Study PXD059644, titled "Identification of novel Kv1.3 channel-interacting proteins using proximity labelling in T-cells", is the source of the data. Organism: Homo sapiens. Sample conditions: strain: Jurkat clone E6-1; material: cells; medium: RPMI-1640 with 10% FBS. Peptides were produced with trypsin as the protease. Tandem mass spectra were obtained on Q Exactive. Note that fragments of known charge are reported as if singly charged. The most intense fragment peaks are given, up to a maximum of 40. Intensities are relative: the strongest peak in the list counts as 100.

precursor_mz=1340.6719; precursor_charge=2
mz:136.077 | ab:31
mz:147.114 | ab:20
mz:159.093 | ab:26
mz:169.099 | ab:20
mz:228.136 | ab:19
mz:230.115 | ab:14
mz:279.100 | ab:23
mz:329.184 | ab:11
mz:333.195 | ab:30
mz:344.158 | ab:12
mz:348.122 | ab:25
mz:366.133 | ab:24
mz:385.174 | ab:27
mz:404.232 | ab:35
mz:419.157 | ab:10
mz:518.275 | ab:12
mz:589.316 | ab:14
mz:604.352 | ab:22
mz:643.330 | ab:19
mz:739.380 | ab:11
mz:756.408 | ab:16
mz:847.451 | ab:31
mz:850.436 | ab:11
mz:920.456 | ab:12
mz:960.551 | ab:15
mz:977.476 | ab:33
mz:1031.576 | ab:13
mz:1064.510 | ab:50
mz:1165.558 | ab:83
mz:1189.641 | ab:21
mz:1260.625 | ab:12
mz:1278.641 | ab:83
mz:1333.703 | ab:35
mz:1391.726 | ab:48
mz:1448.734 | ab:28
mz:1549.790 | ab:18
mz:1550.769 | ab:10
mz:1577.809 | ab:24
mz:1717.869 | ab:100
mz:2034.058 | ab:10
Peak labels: 147.11 y1, 333.20 y2, 404.23 y3, 604.35 y5, 847.45 y7, 1031.58 y9, 1189.64 y11, 1333.70 y13, 1448.73 y14, 1549.79 y15, 1717.87 y17, 850.44 y17-18^2+, 169.10 AP internal, 230.12 GTA internal, 279.10 YD internal, 348.12 YDS-18 internal, 366.13 YDS internal, 385.17 PATD internal, 136.08 imm(Y), 159.09 imm(W)
Rank 1: VLTGRYDSAPATDGSGTALGWTVAWK
Reliability: 0.90
PTMs: none
Precursor error: -0.0 ppm
Share of listed intensity explained: 52%
Bonds covered: 11 of 25
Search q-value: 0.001
From protein: Streptavidin (P22629)
Position in protein: 79-104
Protein's organism: Streptomyces avidinii
Cleavage: one end was not made by the enzyme